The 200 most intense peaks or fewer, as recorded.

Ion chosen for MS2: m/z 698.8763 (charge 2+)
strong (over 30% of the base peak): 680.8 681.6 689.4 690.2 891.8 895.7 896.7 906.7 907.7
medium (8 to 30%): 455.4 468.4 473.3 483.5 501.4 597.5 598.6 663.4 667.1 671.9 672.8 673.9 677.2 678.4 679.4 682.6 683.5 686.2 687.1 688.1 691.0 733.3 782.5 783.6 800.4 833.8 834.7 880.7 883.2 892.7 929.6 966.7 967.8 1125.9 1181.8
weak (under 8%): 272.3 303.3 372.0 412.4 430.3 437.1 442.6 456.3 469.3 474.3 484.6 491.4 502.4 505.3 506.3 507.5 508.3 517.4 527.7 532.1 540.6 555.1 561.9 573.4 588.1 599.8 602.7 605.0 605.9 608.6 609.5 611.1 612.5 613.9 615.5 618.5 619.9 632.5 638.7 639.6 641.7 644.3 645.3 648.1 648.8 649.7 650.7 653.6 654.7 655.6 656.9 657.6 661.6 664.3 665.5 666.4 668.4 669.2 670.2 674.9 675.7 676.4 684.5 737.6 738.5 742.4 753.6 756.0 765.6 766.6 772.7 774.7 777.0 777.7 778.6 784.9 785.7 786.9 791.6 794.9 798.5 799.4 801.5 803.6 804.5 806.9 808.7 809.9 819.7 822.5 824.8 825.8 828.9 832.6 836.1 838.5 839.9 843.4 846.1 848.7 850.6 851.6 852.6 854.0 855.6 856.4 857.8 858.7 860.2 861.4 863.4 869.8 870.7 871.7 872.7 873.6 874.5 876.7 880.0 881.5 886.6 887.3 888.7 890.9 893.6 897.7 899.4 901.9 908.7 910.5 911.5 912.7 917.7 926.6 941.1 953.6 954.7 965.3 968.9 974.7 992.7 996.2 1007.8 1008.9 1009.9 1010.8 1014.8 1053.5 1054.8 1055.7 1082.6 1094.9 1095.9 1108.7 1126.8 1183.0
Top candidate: TNSSTPIVEPVPR
Confidence: 99%
Mods: none | Calculated mass: 1395.7358 Da | Error: +1.6 ppm | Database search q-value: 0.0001 | Measured neutral mass: 1395.738 Da | Residues the ladder does not order: T1-N2, S4-T5, P6-V8, P10-V11, P12-R13
Explained peaks: precursor-H2O++ (690.2), y8+ (906.7), y8+ 13C (907.7), y5+ (597.5), y4+ (468.4), b7-H2O+ (683.5), b8+ (800.4), y6-NH3+ (679.4), b5-H2O+ (473.3), b11+ (1125.9), y11+ (1181.8), y5+ 13C (598.6), b9+ (929.6), b8-NH3+ (783.6), b8-H2O+ (782.5), b11+ 13C (1126.8), b5+ (491.4), y2+ (272.3), b8+ 13C (801.5), b3+ (303.3), y4+ 13C (469.3), y11+ 13C (1183.0)

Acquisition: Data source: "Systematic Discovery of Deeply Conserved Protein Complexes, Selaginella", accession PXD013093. The analysed material came from Selaginella moellendorffii. Recorded for this sample: run type: fraction series; material: green tissue; extract: native protein extract, size exclusion chromatography; fraction: SEC fraction 26. Enzyme: trypsin. For these measurements the instrument was Orbitrap Fusion Lumos. Fragment tolerance: 0.5 m/z.